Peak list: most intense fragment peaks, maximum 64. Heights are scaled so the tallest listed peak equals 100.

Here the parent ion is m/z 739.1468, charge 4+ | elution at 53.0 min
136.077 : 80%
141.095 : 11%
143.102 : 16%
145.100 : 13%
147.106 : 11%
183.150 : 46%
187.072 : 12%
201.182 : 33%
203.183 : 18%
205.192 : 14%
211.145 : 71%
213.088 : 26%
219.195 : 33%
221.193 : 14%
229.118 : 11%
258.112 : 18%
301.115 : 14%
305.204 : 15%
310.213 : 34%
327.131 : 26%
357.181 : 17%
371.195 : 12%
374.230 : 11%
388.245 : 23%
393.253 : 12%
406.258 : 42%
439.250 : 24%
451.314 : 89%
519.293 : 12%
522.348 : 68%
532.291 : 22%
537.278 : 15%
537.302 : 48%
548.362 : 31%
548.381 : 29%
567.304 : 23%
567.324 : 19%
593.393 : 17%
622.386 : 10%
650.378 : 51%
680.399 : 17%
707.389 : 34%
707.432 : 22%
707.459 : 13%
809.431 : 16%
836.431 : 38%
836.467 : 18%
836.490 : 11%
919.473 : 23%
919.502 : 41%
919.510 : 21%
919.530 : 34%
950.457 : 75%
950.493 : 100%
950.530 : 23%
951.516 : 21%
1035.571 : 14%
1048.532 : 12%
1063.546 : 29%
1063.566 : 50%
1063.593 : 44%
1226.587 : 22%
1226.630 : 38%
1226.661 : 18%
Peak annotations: 136.077 = Imm-Y, 310.213 = int(PLV), 406.258 = b1, 439.250 = int(PLVE), 451.314 = y1, 519.293 = b2-H2O, 522.348 = y2, 537.302 = b2, 593.393 = y3, 622.386 = a3, 650.378 = b3, 707.389 = b4, 707.432 = y4, 836.431 = b5, 919.510 = y6, 950.493 = b6, 1035.571 = a7, 1048.532 = y7, 1063.566 = b7, 1226.630 = b8
Best match: (itraq8)-TMLGENLYPLVEQLEPDNAAK(itraq8) (0.99)
Theoretical neutral mass: 2952.5728 Da
Mass error: -5.0 ppm
Intensity explained: 44%
Protein match: Polyadenylate-binding protein (Ahy_B10g103251, A0A444X3D0)
Organism: Arachis hypogaea
Residues the ladder does not order: P9-L14, P16-D17

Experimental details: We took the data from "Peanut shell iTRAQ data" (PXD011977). Sample source (organism): Arachis hypogaea. Experimental condition: run type: fraction series; material: shell; extract: high-pH reversed-phase peptide fraction; itraq channels: mixed treatment conditions. Enzymatic digestion was performed using trypsin. Acquired on TripleTOF 5600.